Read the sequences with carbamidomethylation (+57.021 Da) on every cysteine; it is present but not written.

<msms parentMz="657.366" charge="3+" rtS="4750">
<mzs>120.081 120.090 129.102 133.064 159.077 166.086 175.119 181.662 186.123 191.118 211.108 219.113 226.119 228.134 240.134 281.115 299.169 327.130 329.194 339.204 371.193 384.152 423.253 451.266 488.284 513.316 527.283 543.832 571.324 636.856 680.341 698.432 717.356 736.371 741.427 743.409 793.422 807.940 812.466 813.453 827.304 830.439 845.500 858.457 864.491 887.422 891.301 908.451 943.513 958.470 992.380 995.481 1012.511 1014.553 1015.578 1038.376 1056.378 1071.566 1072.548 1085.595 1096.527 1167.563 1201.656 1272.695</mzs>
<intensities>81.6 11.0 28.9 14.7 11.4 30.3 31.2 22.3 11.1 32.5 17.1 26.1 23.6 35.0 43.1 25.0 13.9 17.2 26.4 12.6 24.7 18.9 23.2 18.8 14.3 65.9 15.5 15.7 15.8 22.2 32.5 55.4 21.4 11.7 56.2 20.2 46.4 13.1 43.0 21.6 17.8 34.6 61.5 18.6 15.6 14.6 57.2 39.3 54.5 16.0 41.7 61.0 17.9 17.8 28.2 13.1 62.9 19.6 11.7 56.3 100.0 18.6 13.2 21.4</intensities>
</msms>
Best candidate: DKLQNVADAGIFGKPQLR 99%
Mods: none
Theoretical neutral mass: 1969.0745 Da
Matched intensity: 28%
Source protein: Putative acyl-[acyl-carrier-protein] desaturase DesA2 (desA2, P9WNZ5)
Location: 234-251
Assigned peaks:
120.081	Imm-F
175.119	y1
226.119	b2-H2O
339.204	b3-H2O
423.253	y7++
513.316	y4
543.832	y10++
636.856	y12++
698.432	y6
743.409	y14++
845.500	y7
995.481	b10-NH3
1012.511	b10
1201.656	y11
1272.695	y12
Another precursor seems to contribute: IEQMAGLLEPGR [z=2] - y3 329.194, b3 371.193, y5 571.324, y7 741.427, y8 812.466, y10 1071.566

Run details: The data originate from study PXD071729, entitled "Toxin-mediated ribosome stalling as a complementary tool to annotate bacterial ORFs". This one is from Mycobacterium tuberculosis H37Rv. The protease here was trypsin. The mass spectrometer used for acquisition was Orbitrap Eclipse.